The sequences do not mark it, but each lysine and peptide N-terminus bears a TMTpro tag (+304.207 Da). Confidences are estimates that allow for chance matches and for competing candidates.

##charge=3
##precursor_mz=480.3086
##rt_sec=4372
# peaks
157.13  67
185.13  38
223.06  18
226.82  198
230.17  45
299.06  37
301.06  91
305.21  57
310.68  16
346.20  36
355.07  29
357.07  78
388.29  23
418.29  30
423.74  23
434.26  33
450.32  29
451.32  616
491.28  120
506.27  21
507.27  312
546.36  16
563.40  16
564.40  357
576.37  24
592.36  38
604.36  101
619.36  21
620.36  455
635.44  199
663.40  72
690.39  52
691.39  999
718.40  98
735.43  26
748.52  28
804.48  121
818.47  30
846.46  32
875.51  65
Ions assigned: 451.32 = y(1), 564.40 = y(2), 635.44 = y(3), 748.52 = y(4), 507.27 = b(2), 620.36 = b(3), 691.39 = b(4), 804.48 = b(5), 875.51 = b(6), 592.36 = a(3), 663.40 = a(4), 157.13 = internal LA-CO, 185.13 = internal LA, 305.21 = tag ion
Best candidate: SDLALALK
Conf.: 0.80
Other contenders: DSLALALK - 0.15
More than one peptide fits the precursor and some of the fragments.
Neutral mass: 1437.904 Da

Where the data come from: The enzyme used for digestion was trypsin. Mass spectrometer used: Orbitrap Fusion Lumos.